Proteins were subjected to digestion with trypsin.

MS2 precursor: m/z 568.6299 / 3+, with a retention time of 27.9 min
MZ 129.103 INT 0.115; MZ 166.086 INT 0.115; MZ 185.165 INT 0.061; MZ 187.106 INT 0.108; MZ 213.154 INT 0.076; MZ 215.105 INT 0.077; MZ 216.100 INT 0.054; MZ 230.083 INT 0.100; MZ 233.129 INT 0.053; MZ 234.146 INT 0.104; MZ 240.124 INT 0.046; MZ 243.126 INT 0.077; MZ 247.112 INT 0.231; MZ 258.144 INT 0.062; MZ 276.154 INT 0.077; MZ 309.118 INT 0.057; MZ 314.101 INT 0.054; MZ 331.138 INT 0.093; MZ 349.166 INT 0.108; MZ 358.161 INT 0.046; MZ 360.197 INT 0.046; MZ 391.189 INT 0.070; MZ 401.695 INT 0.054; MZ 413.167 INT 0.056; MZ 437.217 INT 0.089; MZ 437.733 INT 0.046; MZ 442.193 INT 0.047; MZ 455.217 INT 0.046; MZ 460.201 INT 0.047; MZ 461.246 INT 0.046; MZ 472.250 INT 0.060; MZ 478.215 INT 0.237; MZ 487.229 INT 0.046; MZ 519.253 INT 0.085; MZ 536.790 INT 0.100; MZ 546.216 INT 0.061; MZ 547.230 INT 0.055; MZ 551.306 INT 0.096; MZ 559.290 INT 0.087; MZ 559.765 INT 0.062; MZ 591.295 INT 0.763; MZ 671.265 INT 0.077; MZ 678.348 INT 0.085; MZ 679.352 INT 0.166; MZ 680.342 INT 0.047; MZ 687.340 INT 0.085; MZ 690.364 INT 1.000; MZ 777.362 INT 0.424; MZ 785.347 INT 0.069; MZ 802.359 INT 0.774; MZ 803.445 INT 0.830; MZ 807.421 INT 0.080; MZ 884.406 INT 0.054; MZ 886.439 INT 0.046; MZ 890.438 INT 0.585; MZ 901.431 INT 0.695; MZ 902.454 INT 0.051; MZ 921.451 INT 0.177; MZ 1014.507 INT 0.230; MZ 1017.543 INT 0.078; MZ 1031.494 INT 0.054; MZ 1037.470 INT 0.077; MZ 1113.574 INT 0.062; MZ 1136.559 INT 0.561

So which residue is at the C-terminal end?
Lysine [K].

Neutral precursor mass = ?
That works out to 1702.868 Da: (m/z − 1.00728) × 3.

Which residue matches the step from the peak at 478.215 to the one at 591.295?
The gap is 113.080, which matches leucine or isoleucine (L/I), residue mass 113.084.

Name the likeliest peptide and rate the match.
  KQSQSQDVLVLEDSK | 0.99

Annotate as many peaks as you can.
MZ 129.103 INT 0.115 y1-H2O; MZ 166.086 INT 0.115 y3-H2O^2+; MZ 185.165 INT 0.061 ?; MZ 187.106 INT 0.108 internal DV-CO; MZ 213.154 INT 0.076 ?; MZ 215.105 INT 0.077 internal DV; MZ 216.100 INT 0.054 internal QS; MZ 230.083 INT 0.100 ?; MZ 233.129 INT 0.053 ?; MZ 234.146 INT 0.104 y2; MZ 240.124 INT 0.046 ?; MZ 243.126 INT 0.077 ?; MZ 247.112 INT 0.231 ?; MZ 258.144 INT 0.062 ?; MZ 276.154 INT 0.077 ?; MZ 309.118 INT 0.057 ?; MZ 314.101 INT 0.054 ?; MZ 331.138 INT 0.093 ?; MZ 349.166 INT 0.108 y3; MZ 358.161 INT 0.046 internal LED; MZ 360.197 INT 0.046 ?; MZ 391.189 INT 0.070 ?; MZ 401.695 INT 0.054 b7^2+; MZ 413.167 INT 0.056 ?; MZ 437.217 INT 0.089 ?; MZ 437.733 INT 0.046 ?; MZ 442.193 INT 0.047 ?; MZ 455.217 INT 0.046 b4-NH3; MZ 460.201 INT 0.047 y4-H2O; MZ 461.246 INT 0.046 ?; MZ 472.250 INT 0.060 b4; MZ 478.215 INT 0.237 y4; MZ 487.229 INT 0.046 ?; MZ 519.253 INT 0.085 ?; MZ 536.790 INT 0.100 ?; MZ 546.216 INT 0.061 ?; MZ 547.230 INT 0.055 ?; MZ 551.306 INT 0.096 ?; MZ 559.290 INT 0.087 b5; MZ 559.765 INT 0.062 ?; MZ 591.295 INT 0.763 y5; MZ 671.265 INT 0.077 ?; MZ 678.348 INT 0.085 b12^2+; MZ 679.352 INT 0.166 ?; MZ 680.342 INT 0.047 ?; MZ 687.340 INT 0.085 b6; MZ 690.364 INT 1.000 y6; MZ 777.362 INT 0.424 ?; MZ 785.347 INT 0.069 b7-NH3; MZ 802.359 INT 0.774 b7; MZ 803.445 INT 0.830 y7; MZ 807.421 INT 0.080 ?; MZ 884.406 INT 0.054 b8-NH3; MZ 886.439 INT 0.046 ?; MZ 890.438 INT 0.585 ?; MZ 901.431 INT 0.695 b8; MZ 902.454 INT 0.051 ?; MZ 921.451 INT 0.177 ?; MZ 1014.507 INT 0.230 b9; MZ 1017.543 INT 0.078 y9; MZ 1031.494 INT 0.054 ?; MZ 1037.470 INT 0.077 ?; MZ 1113.574 INT 0.062 b10; MZ 1136.559 INT 0.561 ?

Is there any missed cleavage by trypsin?
No cut occurred after K1, so the count is 1.

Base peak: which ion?
The m/z 690.364 peak is y6, meaning the last 6 residues (VLEDSK), charge 1+.

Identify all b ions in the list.
b4, b5, b6, b7, b8, b9, b10 and b12.

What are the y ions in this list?
y2, y3, y4, y5, y6, y7 and y9.